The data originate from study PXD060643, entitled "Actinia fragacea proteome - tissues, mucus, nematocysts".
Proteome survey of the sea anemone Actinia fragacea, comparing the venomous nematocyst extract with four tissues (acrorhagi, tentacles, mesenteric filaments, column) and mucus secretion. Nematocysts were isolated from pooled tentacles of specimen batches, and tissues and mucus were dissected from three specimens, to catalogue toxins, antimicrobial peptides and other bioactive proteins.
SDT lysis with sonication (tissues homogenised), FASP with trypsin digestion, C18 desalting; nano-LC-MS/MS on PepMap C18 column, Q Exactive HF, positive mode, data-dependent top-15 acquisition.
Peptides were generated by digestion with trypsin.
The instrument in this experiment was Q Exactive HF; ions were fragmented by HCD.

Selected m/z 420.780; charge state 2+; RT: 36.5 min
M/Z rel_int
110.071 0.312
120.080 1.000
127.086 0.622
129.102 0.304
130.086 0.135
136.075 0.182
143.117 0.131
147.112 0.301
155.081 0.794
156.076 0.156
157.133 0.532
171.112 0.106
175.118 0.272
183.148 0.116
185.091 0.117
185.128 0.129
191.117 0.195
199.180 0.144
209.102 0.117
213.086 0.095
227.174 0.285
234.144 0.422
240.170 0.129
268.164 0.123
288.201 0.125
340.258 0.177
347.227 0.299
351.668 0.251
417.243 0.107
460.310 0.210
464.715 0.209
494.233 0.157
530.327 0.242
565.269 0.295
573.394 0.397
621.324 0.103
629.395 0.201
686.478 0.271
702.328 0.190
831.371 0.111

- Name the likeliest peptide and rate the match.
  GPIIIISK
Estimated confidence: 99%
Next best: nothing close

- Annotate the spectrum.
  127.09 -> a2 | 129.10 -> y1-H2O | 130.09 -> y1-NH3 | 147.11 -> y1 | 155.08 -> b2 | 234.14 -> y2 | 240.17 -> a3 | 268.16 -> b3 | 340.26 -> internal III | 347.23 -> y3 | 460.31 -> y4 | 573.39 -> y5 | 686.48 -> y6